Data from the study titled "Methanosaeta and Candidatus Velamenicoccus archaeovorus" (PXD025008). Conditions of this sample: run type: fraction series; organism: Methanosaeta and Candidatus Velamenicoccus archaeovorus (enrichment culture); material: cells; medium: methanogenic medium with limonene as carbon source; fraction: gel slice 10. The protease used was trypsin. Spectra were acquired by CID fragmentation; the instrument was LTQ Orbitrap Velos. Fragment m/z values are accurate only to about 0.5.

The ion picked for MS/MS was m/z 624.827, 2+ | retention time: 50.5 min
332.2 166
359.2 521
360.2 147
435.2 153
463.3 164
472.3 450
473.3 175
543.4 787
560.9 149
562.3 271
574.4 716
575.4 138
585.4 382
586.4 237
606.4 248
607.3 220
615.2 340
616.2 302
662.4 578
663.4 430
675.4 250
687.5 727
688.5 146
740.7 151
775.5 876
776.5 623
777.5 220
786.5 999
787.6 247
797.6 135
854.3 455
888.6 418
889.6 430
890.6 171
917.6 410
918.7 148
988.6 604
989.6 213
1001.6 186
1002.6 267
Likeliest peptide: YPAMVLPGMAAK
Estimated confidence: 99%
Next best: nothing close
Theoretical neutral mass: 1247.6406 Da; Cleavages seen: 6 of 11; Order not shown by the fragments: P7-K12
Marked peaks:
332.2 166 b3+
359.2 521 unknown
360.2 147 unknown
435.2 153 a4+
463.3 164 b4+
472.3 450 unknown
473.3 175 unknown
543.4 787 y11++
560.9 149 unknown
562.3 271 b5+
574.4 716 y6+
575.4 138 y6+ isotope
585.4 382 unknown
586.4 237 unknown
606.4 248 unknown
607.3 220 unknown
615.2 340 unknown
616.2 302 unknown
662.4 578 unknown
663.4 430 unknown
675.4 250 b6+
687.5 727 y7+
688.5 146 y7+ isotope
740.7 151 unknown
775.5 876 unknown
776.5 623 unknown
777.5 220 unknown
786.5 999 y8+
787.6 247 y8+ isotope
797.6 135 unknown
854.3 455 unknown
888.6 418 unknown
889.6 430 unknown
890.6 171 unknown
917.6 410 y9+
918.7 148 y9+ isotope
988.6 604 y10+
989.6 213 y10+ isotope
1001.6 186 unknown
1002.6 267 unknown